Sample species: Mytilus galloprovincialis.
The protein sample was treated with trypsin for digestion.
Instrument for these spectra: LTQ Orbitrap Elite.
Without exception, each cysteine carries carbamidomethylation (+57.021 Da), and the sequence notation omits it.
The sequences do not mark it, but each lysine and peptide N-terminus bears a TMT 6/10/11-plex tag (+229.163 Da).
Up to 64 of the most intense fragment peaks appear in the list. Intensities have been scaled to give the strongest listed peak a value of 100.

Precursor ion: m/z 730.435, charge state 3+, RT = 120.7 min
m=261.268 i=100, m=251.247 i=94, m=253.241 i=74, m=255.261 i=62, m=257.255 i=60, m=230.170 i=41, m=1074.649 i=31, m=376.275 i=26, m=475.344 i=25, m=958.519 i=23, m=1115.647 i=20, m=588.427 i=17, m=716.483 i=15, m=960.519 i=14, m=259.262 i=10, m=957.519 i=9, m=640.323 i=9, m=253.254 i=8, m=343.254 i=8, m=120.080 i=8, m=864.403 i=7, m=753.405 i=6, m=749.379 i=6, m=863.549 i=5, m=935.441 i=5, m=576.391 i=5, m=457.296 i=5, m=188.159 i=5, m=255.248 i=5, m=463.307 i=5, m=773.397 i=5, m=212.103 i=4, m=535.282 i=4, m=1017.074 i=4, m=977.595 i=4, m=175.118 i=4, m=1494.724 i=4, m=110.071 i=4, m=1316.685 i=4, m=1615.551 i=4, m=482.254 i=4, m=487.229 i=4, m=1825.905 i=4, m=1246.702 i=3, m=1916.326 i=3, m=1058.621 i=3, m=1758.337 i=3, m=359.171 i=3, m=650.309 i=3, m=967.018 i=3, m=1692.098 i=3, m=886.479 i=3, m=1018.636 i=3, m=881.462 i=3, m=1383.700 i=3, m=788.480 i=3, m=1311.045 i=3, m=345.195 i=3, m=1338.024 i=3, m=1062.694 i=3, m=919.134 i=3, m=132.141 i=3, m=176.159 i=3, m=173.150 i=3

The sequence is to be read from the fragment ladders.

The precursor is at m/z 730.435, its charge is 3+, and its neutral mass is 2188.283 Da.

y ladder, starting at 19.018 for water plus a proton, read from the C-terminus:
y1 376.275: +357.257 = K(+229.16)
y2 475.344: +99.069 = V
y3 588.427: +113.083 = L/I
y4 716.483: +128.056 = Q
y5 863.549: +147.066 = F
y6 977.595: +114.046 = N
y7 1074.649: +97.054 = P
y9 1246.702: +172.053 = a gap that fits D + G (order open)
Mass difference, last y ion to MH+: 942.59 = an unresolved gap

b ladder, read from the N-terminal end, beginning with a proton (1.007):
b1 343.254: +342.247 = L/I with the terminal +229.16
b2 457.296: +114.042 = N
b ion 1115.647: +658.351 = an unresolved gap

From b 457.296, y 1246.702 and the neutral mass: 486.30 = a gap that fits E + K(+229.16) (order open)

The steps fix LN(486.30 Da)(172.053 Da)PNFQLVK, where a mass stands for residues that they leave open. L stands for leucine or isoleucine, which have the same mass.

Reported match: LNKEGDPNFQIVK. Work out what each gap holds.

486.30 = K(+229.16)E (calculated 486.300)
172.053 = GD (calculated 172.048)
The whole peptide comes to 2188.282 Da, against 2188.283 measured.

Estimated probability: 0.99
Annotated peaks: y1 376.28 | y2 475.34 | y3 588.43 | y4 716.48 | y5 863.55 | y6 977.60 | y7 1074.65 | y9 1246.70 | b1 343.25 | b2 457.30 | b6 1115.65 | int(PNF) 359.17 | int(PNFQ) 487.23 | imm F 120.08 | whole tag 230.17
Likely also present: DHASIQINFADVDTTTGR (3+), giving y1 175.12 | b2 482.25 | y5 535.28 | b4 640.32 | y6 650.31 | y7 749.38 | b5 753.41 | y8 864.40 | b6 881.46 | y9 935.44